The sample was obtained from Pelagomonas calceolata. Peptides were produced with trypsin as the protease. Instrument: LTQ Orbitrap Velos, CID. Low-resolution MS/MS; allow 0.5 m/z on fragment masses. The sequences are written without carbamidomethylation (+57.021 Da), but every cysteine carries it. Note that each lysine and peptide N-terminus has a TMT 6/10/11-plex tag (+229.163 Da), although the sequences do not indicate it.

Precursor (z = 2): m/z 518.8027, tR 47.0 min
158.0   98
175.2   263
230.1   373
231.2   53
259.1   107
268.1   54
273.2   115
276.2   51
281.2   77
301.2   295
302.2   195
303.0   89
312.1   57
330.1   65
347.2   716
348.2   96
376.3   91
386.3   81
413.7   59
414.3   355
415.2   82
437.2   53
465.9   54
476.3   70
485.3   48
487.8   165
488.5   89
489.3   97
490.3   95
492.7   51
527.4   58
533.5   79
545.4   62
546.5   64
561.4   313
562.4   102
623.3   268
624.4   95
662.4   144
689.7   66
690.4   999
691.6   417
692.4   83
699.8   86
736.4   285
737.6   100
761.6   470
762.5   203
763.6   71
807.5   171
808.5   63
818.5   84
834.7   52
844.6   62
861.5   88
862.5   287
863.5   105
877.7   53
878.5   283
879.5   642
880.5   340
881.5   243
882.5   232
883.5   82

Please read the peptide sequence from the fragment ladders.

The precursor, m/z 518.8027 with charge state 2+, has neutral mass 1035.591 Da.

y series (read from the C-terminus; start 19.018, water plus a proton):
y1 175.2: +156.2 = R
y2 276.2: +101.0 = T
y3 347.2: +71.0 = A
y4 476.3: +129.1 = E
y5 623.3: +147.0 = F
y6 736.4: +113.1 = L/I
MH+ - last y ion: 300.2 = A with the terminal +229.16

The b-ion series, read from the N-terminus, with a start of 1.007 (one proton):
b1 301.2: +300.2 = A with the terminal +229.16
b2 414.3: +113.1 = L/I
b3 561.4: +147.1 = F
b4 690.4: +129.0 = E
b5 761.6: +71.2 = A
b6 862.5: +100.9 = T
What is left from the last b ion to MH+ less water: 156.1 = R

The peptide comes out as ALFEATR, calculated mass 1035.592 Da. The masses do not tell L from I, so that choice is not read from the ladders.

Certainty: 99%
Identified fragments: y1 (175.2), y2 (276.2), y3 (347.2), y4 (476.3), y5 (623.3), y5++ (312.1), y6 (736.4), b1 (301.2), b2 (414.3), b3 (561.4), b4 (690.4), b5 (761.6), b6 (862.5), y3-NH3 (330.1), b6-H2O (844.6), a1 (273.2), a2 (386.3), a3 (533.5), a4 (662.4), b2 iso1 (415.2), b3 iso1 (562.4), y5 iso1 (624.4), b4 iso1 (691.6), y6 iso1 (737.6), b5 iso1 (762.5), b6 iso1 (863.5)